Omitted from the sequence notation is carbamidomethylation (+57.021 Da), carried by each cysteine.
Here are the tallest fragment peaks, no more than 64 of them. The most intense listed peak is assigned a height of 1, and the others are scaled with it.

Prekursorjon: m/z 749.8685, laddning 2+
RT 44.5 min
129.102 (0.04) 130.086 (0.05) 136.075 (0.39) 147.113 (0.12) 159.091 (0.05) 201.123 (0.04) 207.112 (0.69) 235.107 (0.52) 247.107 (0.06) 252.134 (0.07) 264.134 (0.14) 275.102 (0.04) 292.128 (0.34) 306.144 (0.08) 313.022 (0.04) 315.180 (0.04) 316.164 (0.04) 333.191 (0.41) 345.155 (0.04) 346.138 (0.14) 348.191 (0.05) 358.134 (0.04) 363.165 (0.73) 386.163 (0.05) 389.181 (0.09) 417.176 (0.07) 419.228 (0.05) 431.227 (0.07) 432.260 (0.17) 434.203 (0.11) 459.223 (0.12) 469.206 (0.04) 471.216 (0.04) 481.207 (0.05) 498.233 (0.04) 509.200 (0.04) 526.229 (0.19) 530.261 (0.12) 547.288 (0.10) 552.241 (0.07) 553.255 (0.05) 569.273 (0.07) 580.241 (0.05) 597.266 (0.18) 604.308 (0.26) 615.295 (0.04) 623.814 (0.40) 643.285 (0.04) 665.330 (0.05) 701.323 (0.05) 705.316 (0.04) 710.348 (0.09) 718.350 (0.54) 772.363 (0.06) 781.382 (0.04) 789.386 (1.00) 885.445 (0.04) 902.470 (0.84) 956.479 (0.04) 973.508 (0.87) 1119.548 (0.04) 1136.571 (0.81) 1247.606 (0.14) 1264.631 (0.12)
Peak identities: 147.113 y1+ +K | 333.191 y2+ +W | 432.260 y3+ +V | 547.288 y4+ +D | 604.308 y5+ +G | 718.350 y6+ +N | 789.386 y7+ +A | 902.470 y8+ +L | 973.508 y9+ +A | 1136.571 y10+ +Y | 1264.631 y11+ +Q | 235.107 b2+ +AY | 363.165 b3+ +Q | 526.229 b4+ +Y | 597.266 b5+ +A | 710.348 b6+ +L | 781.382 b7+ +A | 129.102 y1-H2O+ | 130.086 y1-NH3+ | 315.180 y2-H2O+ | 316.164 y2-NH3+ | 530.261 y4-NH3+ | 701.323 y6-NH3+ | 772.363 y7-NH3+ | 885.445 y8-NH3+ | 956.479 y9-NH3+ | 1119.548 y10-NH3+ | 1247.606 y11-NH3+ | 623.814 y11-H2O++ | 345.155 b3-H2O+ | 346.138 b3-NH3+ | 509.200 b4-NH3+ | 580.241 b5-NH3+ | 207.112 a2+ | 498.233 a4+ | 569.273 a5+ | 264.134 internal YQ-CO | 292.128 internal YQ | 348.191 internal YAL | 358.134 internal ANGD | 386.163 internal NGDV | 419.228 internal YALA | 136.075 imm Y | 159.091 imm W
Leading candidate: AYQYALANGDVWK, near certain
Monoisotopic mass: 1497.7252 Da; Mass error: -1.9 ppm; Cleavages seen: 11 of 12; Species: Homo sapiens; Observed mass: 1497.722 Da; Order not fixed by the main ion series: A1-Y2

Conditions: Sample organism: Homo sapiens. Acquired with HCD fragmentation.